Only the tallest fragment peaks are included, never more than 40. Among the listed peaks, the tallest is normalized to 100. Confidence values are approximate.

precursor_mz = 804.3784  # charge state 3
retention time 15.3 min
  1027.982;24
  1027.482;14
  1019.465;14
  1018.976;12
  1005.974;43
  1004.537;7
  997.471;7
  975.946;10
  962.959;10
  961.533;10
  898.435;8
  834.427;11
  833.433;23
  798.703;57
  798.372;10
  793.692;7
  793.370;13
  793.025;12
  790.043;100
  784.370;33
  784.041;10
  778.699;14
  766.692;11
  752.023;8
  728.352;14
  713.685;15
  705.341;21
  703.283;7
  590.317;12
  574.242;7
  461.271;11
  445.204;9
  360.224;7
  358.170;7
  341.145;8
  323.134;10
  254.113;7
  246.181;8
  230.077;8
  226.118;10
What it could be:
- NDKSEEEQSSSSVK[Carbamyl]KDETNVK: 85%
- [Carbamyl]-NDKSEEEQSSSSVKKDETNVK: 10%
PTMs: carbamylation on K14
Elemental formula: C95H159N29O44
Mass error: +1.6 ppm
Matched intensity: 40%
Taxon: Homo sapiens
Observed mass: 2410.113 Da
Order not fixed by the main ion series: N1-D2, E7-V13, V20-K21
Fragment assignments, taking the likeliest candidate:
230.077 → b2
246.181 → y2
341.145 → b3-NH3
358.170 → b3
360.224 → y3
445.204 → b4
461.271 → y4
574.242 → b5
590.317 → y5
703.283 → b6
705.341 → y6
798.372 → precursor-H2O+++
798.703 → precursor-NH3+++
833.433 → y7
1004.537 → y8
1018.976 → y18-NH3++
1027.482 → y18++
1027.982 → y18++ isotope

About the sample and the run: Organism(s): Homo sapiens. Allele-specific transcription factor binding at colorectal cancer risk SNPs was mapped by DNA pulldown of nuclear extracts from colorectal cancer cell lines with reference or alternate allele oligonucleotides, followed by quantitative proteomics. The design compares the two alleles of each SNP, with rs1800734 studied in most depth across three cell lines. Sample conditions: strain: LoVo. For digestion, trypsin was used. The data were collected using HCD fragmentation.